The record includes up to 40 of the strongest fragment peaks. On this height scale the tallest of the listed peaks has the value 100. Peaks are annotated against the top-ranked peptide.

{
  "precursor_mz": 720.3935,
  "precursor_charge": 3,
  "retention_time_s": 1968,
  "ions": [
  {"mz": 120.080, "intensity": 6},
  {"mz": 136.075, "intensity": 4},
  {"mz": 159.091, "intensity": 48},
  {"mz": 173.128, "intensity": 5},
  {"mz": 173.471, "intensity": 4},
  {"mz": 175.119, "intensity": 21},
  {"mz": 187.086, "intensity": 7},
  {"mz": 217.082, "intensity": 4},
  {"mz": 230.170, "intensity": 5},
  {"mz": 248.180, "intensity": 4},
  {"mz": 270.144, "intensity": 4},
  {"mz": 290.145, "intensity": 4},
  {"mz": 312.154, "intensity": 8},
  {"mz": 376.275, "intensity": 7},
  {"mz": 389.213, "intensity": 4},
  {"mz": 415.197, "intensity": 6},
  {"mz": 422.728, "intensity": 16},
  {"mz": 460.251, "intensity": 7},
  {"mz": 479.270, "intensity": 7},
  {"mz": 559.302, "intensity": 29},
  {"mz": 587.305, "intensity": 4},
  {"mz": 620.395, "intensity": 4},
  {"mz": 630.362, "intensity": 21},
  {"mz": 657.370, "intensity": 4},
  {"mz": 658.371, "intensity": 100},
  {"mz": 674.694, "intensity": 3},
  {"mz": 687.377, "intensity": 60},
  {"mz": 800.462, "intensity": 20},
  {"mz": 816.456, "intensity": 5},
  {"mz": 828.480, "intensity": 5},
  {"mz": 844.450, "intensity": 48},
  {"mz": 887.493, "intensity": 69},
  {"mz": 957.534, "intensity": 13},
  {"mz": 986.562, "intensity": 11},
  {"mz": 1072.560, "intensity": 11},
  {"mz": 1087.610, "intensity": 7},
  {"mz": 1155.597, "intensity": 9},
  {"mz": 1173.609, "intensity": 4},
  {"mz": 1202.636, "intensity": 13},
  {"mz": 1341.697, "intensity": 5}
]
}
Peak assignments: 159.091 immonium W, 175.119 y1, 217.082 int. DT, 230.170 whole tag, 290.145 y2, 389.213 y3, 415.197 int. WLD, 460.251 y4, 559.302 b4, 630.362 y6, 658.371 b5, 687.377 y7, 800.462 y8, 816.456 a6, 844.450 b6, 887.493 y9, 957.534 b7, 986.562 y10, 1072.560 b8, 1087.610 y11, 1155.597 b9-H2O, 1173.609 b9, 1202.636 y12, 1341.697 b11-H2O
Proposed peptides: {"[TMT6plex]-SAGNVWLDTVSIGGIAVDR": "almost certain, 99%"}
Elemental formula: C92[13C]4H156N25[15N]O30 | Calculated monoisotopic mass: 2158.1585 Da | Share of listed intensity explained: 85% | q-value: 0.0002 | Source protein: Peptidase A1 domain-containing protein (CTHT_0066970, G0SGN4) | Organism: Chaetomium thermophilum

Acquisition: Sampled organism(s): Thermochaetoides thermophila. The proteins were cleaved with trypsin. Spectra were recorded on Q Exactive Plus using HCD fragmentation.